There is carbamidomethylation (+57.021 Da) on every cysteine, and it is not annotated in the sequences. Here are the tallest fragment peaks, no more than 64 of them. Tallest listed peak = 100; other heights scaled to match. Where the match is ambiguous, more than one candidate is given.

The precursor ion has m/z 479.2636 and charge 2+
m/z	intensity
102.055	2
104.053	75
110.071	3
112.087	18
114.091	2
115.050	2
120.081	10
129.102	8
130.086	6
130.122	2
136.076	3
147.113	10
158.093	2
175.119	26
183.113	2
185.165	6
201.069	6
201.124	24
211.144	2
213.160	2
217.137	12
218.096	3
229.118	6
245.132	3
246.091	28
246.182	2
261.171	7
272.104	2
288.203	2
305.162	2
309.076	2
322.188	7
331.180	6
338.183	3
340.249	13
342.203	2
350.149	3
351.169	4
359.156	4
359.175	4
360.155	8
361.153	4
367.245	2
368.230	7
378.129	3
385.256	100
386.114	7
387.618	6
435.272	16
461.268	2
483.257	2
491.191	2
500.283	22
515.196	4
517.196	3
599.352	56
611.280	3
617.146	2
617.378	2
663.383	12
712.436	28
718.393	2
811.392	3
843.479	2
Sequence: GGMIVDPLR - 99%
Mods: none
Molecular formula: C41H72N12O12S
Calculated mass: 956.5113 Da
Mass error: +1.4 ppm
Matched intensity: 66%
Cleavages seen: 7 of 8
Source protein: Proteasome inhibitor PI31 subunit (Psmf1, Q8BHL8)
Residues: 206-214
Organism: Mus musculus
Precursor neutral mass: 956.513 Da
Order not fixed by the main ion series: none
Fragment assignments: y1 +R at 175.119; y2 +L at 288.203; y3 +P at 385.256; y4 +D at 500.283; y5 +V at 599.352; y6 +I at 712.436; y7 +M at 843.479; b2 +GG at 115.050; b3 +M at 246.091; b4 +I at 359.175; y1-NH3 at 158.093; y3-H2O at 367.245; y3-NH3 at 368.230; y4-NH3 at 483.257; a3 at 218.096; a4 at 331.180; int IV-CO at 185.165; int PL at 211.144; int IV at 213.160; int MI-CO at 217.137; int MI at 245.132; immonium M at 104.053; immonium R-NH3 at 112.087

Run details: Species of origin: Mus musculus. Aged female mice were fed a high-fat diet with angiotensin II infusion to model HFpEF, then treated with semaglutide, vehicle or pair feeding, and compared with chow controls. Left ventricle and plasma proteomes were measured. Digested with trypsin. Fragmented using HCD.